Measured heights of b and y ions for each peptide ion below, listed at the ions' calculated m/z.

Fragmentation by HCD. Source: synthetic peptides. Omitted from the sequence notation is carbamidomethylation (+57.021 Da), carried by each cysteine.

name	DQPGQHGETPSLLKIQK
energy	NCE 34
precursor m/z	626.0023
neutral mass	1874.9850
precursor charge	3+
Peak | m/z (Th) | Int. | Annotation
--- | --- | --- | ---
1 | 147.113 | 185 | y1+
2 | 244.093 | 654 | b2+
3 | 275.171 | 185 | y2+
4 | 332.146 | 12 | b6++
5 | 371.763 | 25 | y6++
6 | 388.255 | 333 | y3+
7 | 415.279 | 25 | y7++
8 | 425.178 | 62 | b8++
9 | 463.805 | 259 | y8++
10 | 514.329 | 37 | y9++
11 | 516.350 | 271 | y4+
12 | 567.744 | 12 | b11++
13 | 607.361 | 25 | y11++
14 | 629.434 | 284 | y5+
15 | 663.284 | 86 | b6+
16 | 675.891 | 222 | y12++
17 | 739.920 | 12 | y13++
18 | 742.519 | 123 | y6+
19 | 768.431 | 123 | y14++
20 | 816.957 | 999 | y15++
21 | 829.551 | 160 | y7+
22 | 849.349 | 25 | b8+
23 | 926.603 | 284 | y8+
24 | 950.396 | 62 | b9+
25 | 1027.651 | 86 | y9+
26 | 1156.694 | 37 | y10+
27 | 1213.715 | 160 | y11+
28 | 1350.774 | 62 | y12+

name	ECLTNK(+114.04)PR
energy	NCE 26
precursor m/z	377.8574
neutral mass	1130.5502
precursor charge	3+
Peak | m/z (Th) | Int. | Annotation
--- | --- | --- | ---
1 | 136.589 | 60 | y2++
2 | 175.119 | 120 | y1+
3 | 257.658 | 60 | y3++
4 | 272.172 | 999 | y2+
5 | 290.081 | 70 | b2+
6 | 314.680 | 50 | y4++
7 | 365.204 | 70 | y5++
8 | 403.165 | 30 | b3+
9 | 421.746 | 20 | y6++
10 | 504.212 | 20 | b4+
11 | 514.310 | 160 | y3+
12 | 618.255 | 10 | b5+
13 | 628.353 | 150 | y4+
14 | 729.400 | 100 | y5+

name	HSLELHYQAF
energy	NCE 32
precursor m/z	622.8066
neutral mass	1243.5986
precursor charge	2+
Peak | m/z (Th) | Int. | Annotation
--- | --- | --- | ---
1 | 166.086 | 220 | y1+
2 | 225.098 | 480 | b2+
3 | 237.123 | 90 | y2+
4 | 338.182 | 50 | b3+
5 | 359.188 | 999 | b6++
6 | 365.182 | 70 | y3+
7 | 440.719 | 490 | b7++
8 | 467.225 | 210 | b4+
9 | 504.749 | 959 | b8++
10 | 528.245 | 40 | y4+
11 | 540.267 | 340 | b9++
12 | 580.309 | 559 | b5+
13 | 665.304 | 100 | y5+
14 | 717.368 | 350 | b6+
15 | 778.388 | 40 | y6+
16 | 880.431 | 170 | b7+
17 | 907.431 | 30 | y7+
18 | 1008.490 | 20 | b8+
19 | 1020.515 | 70 | y8+
20 | 1107.547 | 110 | y9+

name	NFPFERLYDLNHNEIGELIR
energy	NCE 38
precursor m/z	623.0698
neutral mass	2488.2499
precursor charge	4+
Peak | m/z (Th) | Int. | Annotation
--- | --- | --- | ---
1 | 175.119 | 428 | y1+
2 | 262.119 | 161 | b2+
3 | 288.203 | 89 | y2+
4 | 401.287 | 232 | y3+
5 | 530.330 | 71 | y4+
6 | 540.793 | 250 | y9++
7 | 587.351 | 999 | y5+
8 | 597.815 | 18 | y10++
9 | 654.357 | 54 | y11++
10 | 700.435 | 624 | y6+
11 | 711.036 | 107 | y17+++
12 | 743.387 | 178 | y18+++
13 | 793.402 | 18 | y13++
14 | 829.478 | 589 | y7+
15 | 849.944 | 54 | y14++
16 | 943.521 | 874 | y8+
17 | 1080.580 | 125 | y9+
18 | 1194.623 | 36 | y10+

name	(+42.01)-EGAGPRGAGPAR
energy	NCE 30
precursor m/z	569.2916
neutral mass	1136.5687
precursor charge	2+
Peak | m/z (Th) | Int. | Annotation
--- | --- | --- | ---
1 | 175.119 | 440 | y1+
2 | 229.082 | 330 | b2+
3 | 300.119 | 100 | b3+
4 | 343.209 | 30 | y3+
5 | 357.140 | 40 | b4+
6 | 391.225 | 40 | y8++
7 | 400.230 | 100 | y4+
8 | 419.736 | 40 | y9++
9 | 455.254 | 20 | y10++
10 | 471.267 | 40 | y5+
11 | 483.765 | 999 | y11++
12 | 528.289 | 210 | y6+
13 | 610.294 | 60 | b6+
14 | 738.353 | 50 | b8+
15 | 795.374 | 190 | b9+
16 | 963.464 | 200 | b11+